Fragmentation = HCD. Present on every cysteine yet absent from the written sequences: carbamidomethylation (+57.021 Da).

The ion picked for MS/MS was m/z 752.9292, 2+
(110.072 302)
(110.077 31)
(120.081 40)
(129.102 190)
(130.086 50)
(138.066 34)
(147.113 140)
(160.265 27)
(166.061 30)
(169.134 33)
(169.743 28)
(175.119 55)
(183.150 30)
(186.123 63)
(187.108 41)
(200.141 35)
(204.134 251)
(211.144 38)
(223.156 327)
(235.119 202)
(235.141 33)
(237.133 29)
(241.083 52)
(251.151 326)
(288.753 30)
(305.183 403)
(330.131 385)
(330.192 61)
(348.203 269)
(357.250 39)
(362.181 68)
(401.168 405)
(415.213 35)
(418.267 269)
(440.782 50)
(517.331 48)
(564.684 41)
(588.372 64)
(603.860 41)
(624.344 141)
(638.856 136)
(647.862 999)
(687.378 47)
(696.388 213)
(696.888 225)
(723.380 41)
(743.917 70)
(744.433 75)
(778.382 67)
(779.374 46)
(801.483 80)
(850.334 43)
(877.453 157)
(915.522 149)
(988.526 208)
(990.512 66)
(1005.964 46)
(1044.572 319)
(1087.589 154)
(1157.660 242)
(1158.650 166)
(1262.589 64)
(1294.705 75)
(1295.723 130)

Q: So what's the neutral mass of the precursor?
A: It is 1503.844 Da, since (m/z − 1.00728) × 2 gives that value.

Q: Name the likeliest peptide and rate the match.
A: LPHIENGGVAVLTGK
Chance of being right: 0.99

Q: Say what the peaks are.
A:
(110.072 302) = immonium H
(110.077 31) = ?
(120.081 40) = ?
(129.102 190) = y_1-H2O
(130.086 50) = y_1-NH3
(138.066 34) = ?
(147.113 140) = y_1
(160.265 27) = ?
(166.061 30) = ?
(169.134 33) = ?
(169.743 28) = ?
(175.119 55) = ?
(183.150 30) = a_2
(186.123 63) = y_2-H2O
(187.108 41) = y_2-NH3
(200.141 35) = ?
(204.134 251) = y_2
(211.144 38) = b_2
(223.156 327) = internal HI-CO
(235.119 202) = internal PH
(235.141 33) = ?
(237.133 29) = ?
(241.083 52) = ?
(251.151 326) = internal HI
(288.753 30) = ?
(305.183 403) = y_3
(330.131 385) = ?
(330.192 61) = b_3-H2O
(348.203 269) = b_3
(357.250 39) = ?
(362.181 68) = ?
(401.168 405) = ?
(415.213 35) = ?
(418.267 269) = y_4
(440.782 50) = ?
(517.331 48) = y_5
(564.684 41) = ?
(588.372 64) = y_6
(603.860 41) = ?
(624.344 141) = ?
(638.856 136) = y_13-H2O 2+
(647.862 999) = y_13 2+
(687.378 47) = y_14-H2O 2+
(696.388 213) = y_14 2+
(696.888 225) = y_14 2+ 13C
(723.380 41) = ?
(743.917 70) = precursor-H2O 2+
(744.433 75) = ?
(778.382 67) = ?
(779.374 46) = ?
(801.483 80) = y_9
(850.334 43) = ?
(877.453 157) = ?
(915.522 149) = y_10
(988.526 208) = b_10
(990.512 66) = ?
(1005.964 46) = ?
(1044.572 319) = y_11
(1087.589 154) = b_11
(1157.660 242) = y_12
(1158.650 166) = ?
(1262.589 64) = ?
(1294.705 75) = y_13
(1295.723 130) = ?

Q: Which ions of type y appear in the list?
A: y1, y2, y3, y4, y5, y6, y9, y10, y11, y12, y13 and y14.

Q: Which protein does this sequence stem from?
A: Apoptosis-inducing factor 1, mitochondrial (AIFM1, O95831), residues 217 to 231.

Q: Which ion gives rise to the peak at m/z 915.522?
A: The ion y_10 gives the peak at m/z 915.522; it corresponds to the last 10 residues (NGGVAVLTGK), charge 1+.